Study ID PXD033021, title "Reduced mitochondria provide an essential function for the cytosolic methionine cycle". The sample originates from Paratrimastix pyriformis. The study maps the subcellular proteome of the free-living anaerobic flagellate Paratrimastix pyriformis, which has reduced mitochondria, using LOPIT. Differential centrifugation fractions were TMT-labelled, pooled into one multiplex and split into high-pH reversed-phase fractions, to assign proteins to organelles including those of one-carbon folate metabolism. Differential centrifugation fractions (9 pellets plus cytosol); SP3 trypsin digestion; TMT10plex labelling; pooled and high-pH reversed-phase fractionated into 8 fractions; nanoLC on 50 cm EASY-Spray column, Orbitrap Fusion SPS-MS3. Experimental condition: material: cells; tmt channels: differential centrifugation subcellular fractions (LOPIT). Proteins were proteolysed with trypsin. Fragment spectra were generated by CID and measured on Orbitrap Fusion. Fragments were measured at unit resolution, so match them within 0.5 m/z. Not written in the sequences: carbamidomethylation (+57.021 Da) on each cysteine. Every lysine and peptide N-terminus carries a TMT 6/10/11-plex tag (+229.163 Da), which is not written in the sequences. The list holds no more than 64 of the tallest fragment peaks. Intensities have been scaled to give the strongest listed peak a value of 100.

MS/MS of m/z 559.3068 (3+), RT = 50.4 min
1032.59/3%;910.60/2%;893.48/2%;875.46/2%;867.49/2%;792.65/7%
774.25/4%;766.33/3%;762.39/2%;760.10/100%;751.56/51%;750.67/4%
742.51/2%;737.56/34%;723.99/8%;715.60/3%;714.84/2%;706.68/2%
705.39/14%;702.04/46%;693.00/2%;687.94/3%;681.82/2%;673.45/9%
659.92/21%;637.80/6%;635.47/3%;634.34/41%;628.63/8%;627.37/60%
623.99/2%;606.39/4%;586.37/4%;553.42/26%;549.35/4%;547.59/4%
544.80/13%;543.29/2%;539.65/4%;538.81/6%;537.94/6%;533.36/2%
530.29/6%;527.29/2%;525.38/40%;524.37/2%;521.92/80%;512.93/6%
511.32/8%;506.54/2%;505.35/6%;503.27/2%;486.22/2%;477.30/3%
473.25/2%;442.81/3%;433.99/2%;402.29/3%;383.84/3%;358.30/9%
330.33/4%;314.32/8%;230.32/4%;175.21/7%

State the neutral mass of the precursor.
1674.899 Da, the result of (m/z minus 1.00728) times 3.

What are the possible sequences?
#1 QFEASTRPGAAGVR (prob. 99%)

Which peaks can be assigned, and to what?
175.21 -> y1, 402.29 -> y4, 473.25 -> y5, 530.29 -> y6, 627.37 -> y7, 442.81 -> y9(2+), 486.22 -> y10(2+), 521.92 -> y11(2+), 586.37 -> y12(2+), 659.92 -> y13(2+), 358.30 -> b1, 505.35 -> b2, 634.34 -> b3, 705.39 -> b4, 893.48 -> b6, 525.38 -> b7(2+), 637.80 -> b10(2+), 673.45 -> b11(2+), 702.04 -> b12(2+), 751.56 -> b13(2+), 1032.59 -> b7-NH3, 330.33 -> a1, 606.39 -> a3, 553.42 -> p-H2O(3+), 506.54 -> b2 isotope, 635.47 -> b3 isotope